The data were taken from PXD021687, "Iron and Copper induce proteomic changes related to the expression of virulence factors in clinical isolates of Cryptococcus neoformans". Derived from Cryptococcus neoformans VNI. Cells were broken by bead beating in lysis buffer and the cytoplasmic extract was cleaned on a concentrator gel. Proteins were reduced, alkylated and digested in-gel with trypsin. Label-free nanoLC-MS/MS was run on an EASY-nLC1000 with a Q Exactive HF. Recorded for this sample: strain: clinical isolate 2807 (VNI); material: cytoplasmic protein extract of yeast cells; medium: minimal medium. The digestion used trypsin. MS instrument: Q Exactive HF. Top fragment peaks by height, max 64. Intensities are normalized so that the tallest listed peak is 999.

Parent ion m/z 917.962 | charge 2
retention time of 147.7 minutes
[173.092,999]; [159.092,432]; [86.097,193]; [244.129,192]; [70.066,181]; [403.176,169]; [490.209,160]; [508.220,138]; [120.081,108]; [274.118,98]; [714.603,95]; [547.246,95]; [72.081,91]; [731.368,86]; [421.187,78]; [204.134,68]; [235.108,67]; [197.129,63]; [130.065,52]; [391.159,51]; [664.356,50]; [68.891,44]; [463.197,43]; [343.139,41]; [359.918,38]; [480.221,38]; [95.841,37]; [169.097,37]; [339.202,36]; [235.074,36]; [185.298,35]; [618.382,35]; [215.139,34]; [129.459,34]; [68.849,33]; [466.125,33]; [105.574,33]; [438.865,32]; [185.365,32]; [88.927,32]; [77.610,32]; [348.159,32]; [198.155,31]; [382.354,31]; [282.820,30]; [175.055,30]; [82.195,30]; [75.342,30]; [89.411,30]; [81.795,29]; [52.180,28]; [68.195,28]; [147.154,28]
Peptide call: FSWSPVGVLMALNNDGK
Probability correct: 90%
Elemental formula: C83H127N21O24S
Monoisotopic mass: 1833.9084 Da
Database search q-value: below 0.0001
Protein's organism: Cryptococcus neoformans
Observed mass: 1833.909 Da
Residues whose order the peaks leave open: F1-S2, P5-M10, A11-L12, N13-D15, G16-K17
Matched peaks:
immonium P	70.066
immonium V	72.081
immonium L/I	86.097
immonium F	120.081
immonium W	159.092
int. PV	197.129
y2	204.134
b2	235.108
int. SW	274.118
b3-H2O	403.176
b3	421.187
a4	480.221
b4-H2O	490.209
b4	508.220
y5	547.246
y13 2+	664.356
y7	731.368